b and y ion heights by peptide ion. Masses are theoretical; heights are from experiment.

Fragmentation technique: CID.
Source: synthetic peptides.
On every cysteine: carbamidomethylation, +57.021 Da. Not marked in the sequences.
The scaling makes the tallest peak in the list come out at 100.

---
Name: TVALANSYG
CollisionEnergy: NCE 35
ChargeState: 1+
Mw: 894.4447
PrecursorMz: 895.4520
moz: [272.160,385.245,440.178,456.282,511.215,570.325,624.299,657.357,695.336,820.420]
rel: [3,6,7,17,17,21,39,57,43,100]
ion: ["b3","b4","y4","b5","y5","b6","y6","b7","y7","b8"]

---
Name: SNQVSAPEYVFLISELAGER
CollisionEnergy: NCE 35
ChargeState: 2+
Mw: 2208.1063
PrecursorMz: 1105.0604
moz: [330.141,361.183,429.209,432.220,516.241,545.304,587.278,674.347,698.877,761.379,811.925,847.443,874.463,940.494,976.437,987.547,1004.523,1061.544,1075.505,1134.615,1222.574,1233.684,1335.658,1396.747,1448.742,1525.790,1622.842,1693.880,1777.901,1780.912,1848.938,1879.980]
rel: [1,3,4,1,3,4,9,3,3,24,1,1,16,12,3,12,3,7,13,31,7,6,6,7,6,1,100,6,3,19,4,4]
ion: ["b3","y3","b4","y4","b5","y5","b6","y6","y12++","y7","y14++","y15++","y8","y17++","b9","y9","y18++","y19++","b10","y10","b11","y11","b12","y12","b13","y13","y14","y15","b16","y16","b17","y17"]

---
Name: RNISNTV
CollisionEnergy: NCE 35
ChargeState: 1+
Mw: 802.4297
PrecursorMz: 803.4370
moz: [271.151,333.177,384.235,420.209,471.267,533.293,585.310,647.336,686.358]
rel: [9,3,10,6,26,5,43,7,100]
ion: ["b2","y3","b3","y4","b4","y5","b5","y6","b6"]

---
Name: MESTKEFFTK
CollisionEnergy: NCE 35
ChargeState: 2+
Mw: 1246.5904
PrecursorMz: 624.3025
moz: [248.160,261.090,348.122,395.229,400.221,427.192,449.170,450.745,494.261,500.726,542.297,551.250,558.782,577.265,671.340,706.308,799.435,853.376,900.483,987.515,1000.444,1101.492,1116.557]
rel: [11,22,5,9,4,3,3,4,100,3,29,54,21,7,32,11,18,8,17,72,12,18,9]
ion: ["y2","b2","b3","y3","y6++","b7++","b4","y7++","y8++","b8++","y4","b9++","y9++","b5","y5","b6","y6","b7","y7","y8","b8","b9","y9"]

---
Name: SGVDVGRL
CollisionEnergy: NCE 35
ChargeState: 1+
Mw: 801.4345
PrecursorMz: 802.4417
moz: [345.224,359.156,444.293,458.225,559.320,671.347]
rel: [2,4,100,5,5,15]
ion: ["y3","b4","y4","b5","y5","b7"]

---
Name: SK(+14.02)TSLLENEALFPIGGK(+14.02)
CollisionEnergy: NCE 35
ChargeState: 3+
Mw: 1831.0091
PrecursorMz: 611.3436
moz: [230.150,243.158,275.171,316.692,373.234,387.224,388.255,408.753,418.230,444.245,473.274,485.308,508.767,530.295,531.314,544.285,594.817,600.827,632.377,644.398,651.359,674.361,707.901,722.888,745.461,751.417,773.440,779.430,801.940,816.498,836.451,872.996,887.483,945.540,1016.526,1059.583,1087.563,1200.647,1347.715]
rel: [4,7,3,12,6,2,4,8,1,7,3,63,27,17,8,47,11,92,100,8,8,45,1,68,50,2,11,27,3,36,1,2,5,4,4,3,5,4,1]
ion: ["b2","y5++","y3","y6++","y7++","b7++","y4","y8++","b4","b8++","y9++","y5","b9++","y10++","b5","b10++","y11++","b11++","y6","b6","y12++","b12++","y13++","b13++","y7","y14++","b7","b14++","y15++","y8","b16++","y16++","b8","y9","b9","y10","b10","b11","b12"]

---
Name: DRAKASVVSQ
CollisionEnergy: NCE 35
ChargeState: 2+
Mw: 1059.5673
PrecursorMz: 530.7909
moz: [234.108,272.135,315.172,333.177,359.708,364.706,414.240,432.245,457.756,471.267,473.277,519.277,542.305,590.314,629.337,718.409,728.405,789.446,827.473,914.505]
rel: [43,4,4,10,4,7,6,5,19,17,56,13,10,4,13,4,30,6,100,26]
ion: ["y2","b2","b6++","y3","y7++","b7++","b8++","y4","b9++","b4","y9++","y5","b5","y6","b6","y7","b7","y8","b8","b9"]